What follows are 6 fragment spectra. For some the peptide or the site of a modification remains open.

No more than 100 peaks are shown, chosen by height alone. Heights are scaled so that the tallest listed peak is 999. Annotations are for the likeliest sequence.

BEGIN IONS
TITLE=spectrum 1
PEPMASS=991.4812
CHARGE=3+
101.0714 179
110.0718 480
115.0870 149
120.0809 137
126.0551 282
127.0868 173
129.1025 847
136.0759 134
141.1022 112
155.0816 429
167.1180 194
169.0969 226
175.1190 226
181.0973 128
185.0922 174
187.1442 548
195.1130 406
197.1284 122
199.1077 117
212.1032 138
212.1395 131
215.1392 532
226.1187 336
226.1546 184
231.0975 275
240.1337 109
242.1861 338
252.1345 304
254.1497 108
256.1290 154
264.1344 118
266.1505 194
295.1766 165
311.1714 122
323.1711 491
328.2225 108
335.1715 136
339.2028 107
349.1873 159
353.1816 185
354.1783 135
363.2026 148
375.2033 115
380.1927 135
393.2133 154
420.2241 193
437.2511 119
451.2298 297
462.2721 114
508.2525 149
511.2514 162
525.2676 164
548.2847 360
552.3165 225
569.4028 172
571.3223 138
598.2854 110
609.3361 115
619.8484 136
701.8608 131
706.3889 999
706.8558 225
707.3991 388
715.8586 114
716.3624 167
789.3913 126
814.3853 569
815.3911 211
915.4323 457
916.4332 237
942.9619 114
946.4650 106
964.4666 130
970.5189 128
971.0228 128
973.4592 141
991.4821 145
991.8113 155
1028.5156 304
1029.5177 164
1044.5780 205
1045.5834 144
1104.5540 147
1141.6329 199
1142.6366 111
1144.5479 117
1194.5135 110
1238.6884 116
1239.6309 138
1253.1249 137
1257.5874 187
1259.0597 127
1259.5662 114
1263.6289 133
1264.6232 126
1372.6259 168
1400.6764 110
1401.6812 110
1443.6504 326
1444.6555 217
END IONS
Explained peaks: no ion series assigned
Possible identities: not identified

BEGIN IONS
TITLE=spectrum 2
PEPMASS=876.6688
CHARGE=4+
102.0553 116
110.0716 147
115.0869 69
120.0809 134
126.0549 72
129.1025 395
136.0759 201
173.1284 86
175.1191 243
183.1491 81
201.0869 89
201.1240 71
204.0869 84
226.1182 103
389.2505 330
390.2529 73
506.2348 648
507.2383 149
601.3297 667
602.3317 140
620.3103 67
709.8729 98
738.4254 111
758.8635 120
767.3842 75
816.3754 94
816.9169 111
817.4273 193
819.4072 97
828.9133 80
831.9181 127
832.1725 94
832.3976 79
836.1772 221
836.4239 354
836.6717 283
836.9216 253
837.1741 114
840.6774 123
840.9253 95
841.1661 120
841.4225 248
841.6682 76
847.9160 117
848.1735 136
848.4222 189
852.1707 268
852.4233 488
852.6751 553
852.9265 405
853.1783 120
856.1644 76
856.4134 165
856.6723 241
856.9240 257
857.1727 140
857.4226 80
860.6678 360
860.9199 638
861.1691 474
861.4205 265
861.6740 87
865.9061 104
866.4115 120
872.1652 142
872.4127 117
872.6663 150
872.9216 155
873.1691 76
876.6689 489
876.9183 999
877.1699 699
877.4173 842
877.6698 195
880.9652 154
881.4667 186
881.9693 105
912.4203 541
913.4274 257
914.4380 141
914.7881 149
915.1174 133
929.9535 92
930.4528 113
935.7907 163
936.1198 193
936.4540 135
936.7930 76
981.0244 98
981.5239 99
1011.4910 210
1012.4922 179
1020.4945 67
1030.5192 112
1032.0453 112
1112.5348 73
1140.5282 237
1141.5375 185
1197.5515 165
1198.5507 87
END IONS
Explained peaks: 175.1191 = y1; 389.2505 = y3; 601.3297 = y5; 758.8635 = y12²⁺; 816.3754 = y13²⁺; 865.9061 = y14²⁺; 929.9535 = y15²⁺; 620.3103 = y15³⁺; 506.2348 = b4; 912.4203 = b8; 1011.4910 = b9; 1140.5282 = b10; 1197.5515 = b11; 709.8729 = y12-H3PO4²⁺; 767.3842 = y13-H3PO4²⁺; 816.9169 = y14-H3PO4²⁺; 880.9652 = y15-H3PO4²⁺; 981.0244 = y17-H3PO4²⁺; 102.0553 = a1; 1112.5348 = a10; 852.1707 = precursor-H3PO4⁴⁺; 860.6678 = precursor-CH4SO⁴⁺; 872.1652 = precursor-H2O⁴⁺; 872.4127 = precursor-NH3⁴⁺; 876.6689 = precursor⁴⁺; 136.0759 = imm(Y); 390.2529 = y3 isotope; 507.2383 = b4 isotope; 602.3317 = y5 isotope; 817.4273 = y14-H3PO4²⁺ isotope; 852.4233 = precursor-H3PO4⁴⁺ isotope; 852.6751 = precursor-H3PO4⁴⁺ 2nd isotope; 852.9265 = precursor-H3PO4⁴⁺ 3rd isotope; 860.9199 = precursor-CH4SO⁴⁺ isotope; 861.1691 = precursor-CH4SO⁴⁺ 2nd isotope; 861.4205 = precursor-CH4SO⁴⁺ 3rd isotope; 866.4115 = y14²⁺ isotope; 872.6663 = precursor-NH3⁴⁺ isotope; 872.9216 = precursor-NH3⁴⁺ 2nd isotope; 873.1691 = precursor-NH3⁴⁺ 3rd isotope; 876.9183 = precursor⁴⁺ isotope; 877.1699 = precursor⁴⁺ 2nd isotope; 877.4173 = precursor⁴⁺ 3rd isotope; 881.4667 = y15-H3PO4²⁺ isotope; 881.9693 = y15-H3PO4²⁺ 2nd isotope; 913.4274 = b8 isotope; 914.4380 = b8 2nd isotope; 930.4528 = y15²⁺ isotope; 981.5239 = y17-H3PO4²⁺ isotope; 1012.4922 = b9 isotope; 1141.5375 = b10 isotope; 1198.5507 = b11 isotope
Possible identities:
1) [Acetyl]-SYGRPPPDVEGM[Oxidation]TSLKVDNLTYRTS[Phospho]PDTLR	80%
2) [Acetyl]-SYGRPPPDVEGM[Oxidation]TSLKVDNLTYRT[Phospho]SPDTLR	10%
3) [Acetyl]-SYGRPPPDVEGM[Oxidation]TSLKVDNLT[Phospho]YRTSPDTLR	10%

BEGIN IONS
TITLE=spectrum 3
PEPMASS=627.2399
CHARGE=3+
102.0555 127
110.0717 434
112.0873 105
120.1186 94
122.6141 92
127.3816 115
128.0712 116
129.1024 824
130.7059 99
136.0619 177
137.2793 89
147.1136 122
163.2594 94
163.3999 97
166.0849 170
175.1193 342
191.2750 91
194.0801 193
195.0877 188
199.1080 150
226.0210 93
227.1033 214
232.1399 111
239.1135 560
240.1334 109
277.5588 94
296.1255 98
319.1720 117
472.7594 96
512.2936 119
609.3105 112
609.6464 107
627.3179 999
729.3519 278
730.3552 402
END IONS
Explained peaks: no ion series assigned
Possible identities: no confident match

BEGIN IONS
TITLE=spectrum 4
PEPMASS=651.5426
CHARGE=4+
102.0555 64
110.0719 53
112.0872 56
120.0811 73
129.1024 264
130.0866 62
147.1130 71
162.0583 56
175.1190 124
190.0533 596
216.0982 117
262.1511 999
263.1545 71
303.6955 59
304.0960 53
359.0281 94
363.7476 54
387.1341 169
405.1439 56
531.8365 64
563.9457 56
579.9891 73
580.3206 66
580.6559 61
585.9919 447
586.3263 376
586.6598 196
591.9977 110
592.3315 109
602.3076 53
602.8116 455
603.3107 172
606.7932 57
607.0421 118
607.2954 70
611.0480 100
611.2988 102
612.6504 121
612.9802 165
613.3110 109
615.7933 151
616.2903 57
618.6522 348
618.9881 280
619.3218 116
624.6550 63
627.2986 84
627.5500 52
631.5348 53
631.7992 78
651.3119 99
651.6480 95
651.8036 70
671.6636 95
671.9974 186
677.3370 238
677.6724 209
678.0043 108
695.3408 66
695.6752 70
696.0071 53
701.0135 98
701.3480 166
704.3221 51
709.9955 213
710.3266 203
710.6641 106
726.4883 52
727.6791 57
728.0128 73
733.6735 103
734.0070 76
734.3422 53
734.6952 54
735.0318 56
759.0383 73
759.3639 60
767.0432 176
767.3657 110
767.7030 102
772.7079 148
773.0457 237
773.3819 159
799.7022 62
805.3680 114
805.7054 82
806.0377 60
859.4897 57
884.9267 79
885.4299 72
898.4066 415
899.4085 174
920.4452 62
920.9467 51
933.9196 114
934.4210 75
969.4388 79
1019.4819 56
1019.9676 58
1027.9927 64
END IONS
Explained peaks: no ion series assigned
Possible identities: no peptide assigned

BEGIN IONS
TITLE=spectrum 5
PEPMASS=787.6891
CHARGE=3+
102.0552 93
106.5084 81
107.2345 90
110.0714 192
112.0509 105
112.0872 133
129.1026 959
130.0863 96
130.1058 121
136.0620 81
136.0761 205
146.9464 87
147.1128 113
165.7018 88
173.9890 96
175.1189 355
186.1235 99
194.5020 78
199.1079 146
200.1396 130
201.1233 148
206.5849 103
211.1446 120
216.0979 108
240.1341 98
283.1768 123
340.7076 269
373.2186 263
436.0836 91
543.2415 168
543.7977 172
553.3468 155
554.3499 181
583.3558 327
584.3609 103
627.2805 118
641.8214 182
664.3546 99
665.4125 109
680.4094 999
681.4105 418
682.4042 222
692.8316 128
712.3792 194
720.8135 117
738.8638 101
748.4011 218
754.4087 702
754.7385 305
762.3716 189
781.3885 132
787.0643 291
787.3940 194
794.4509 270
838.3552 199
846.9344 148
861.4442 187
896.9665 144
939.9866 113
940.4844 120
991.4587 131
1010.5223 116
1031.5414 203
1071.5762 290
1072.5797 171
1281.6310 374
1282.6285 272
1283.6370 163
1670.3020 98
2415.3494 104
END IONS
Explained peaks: no ion series assigned
Possible identities: none found

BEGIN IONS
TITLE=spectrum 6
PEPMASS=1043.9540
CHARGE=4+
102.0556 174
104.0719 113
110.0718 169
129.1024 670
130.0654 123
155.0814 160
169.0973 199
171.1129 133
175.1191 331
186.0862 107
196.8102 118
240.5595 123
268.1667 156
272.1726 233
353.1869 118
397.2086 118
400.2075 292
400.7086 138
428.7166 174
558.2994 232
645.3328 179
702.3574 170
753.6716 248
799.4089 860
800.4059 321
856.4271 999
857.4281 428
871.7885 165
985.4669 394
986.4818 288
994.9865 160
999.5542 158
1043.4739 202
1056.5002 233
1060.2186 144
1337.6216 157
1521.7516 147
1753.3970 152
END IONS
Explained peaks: no ion series assigned
Possible identities: no peptide assigned

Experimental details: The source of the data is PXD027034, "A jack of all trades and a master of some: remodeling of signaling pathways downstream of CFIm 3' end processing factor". The sample was obtained from Homo sapiens. Spectra from Q Exactive HF.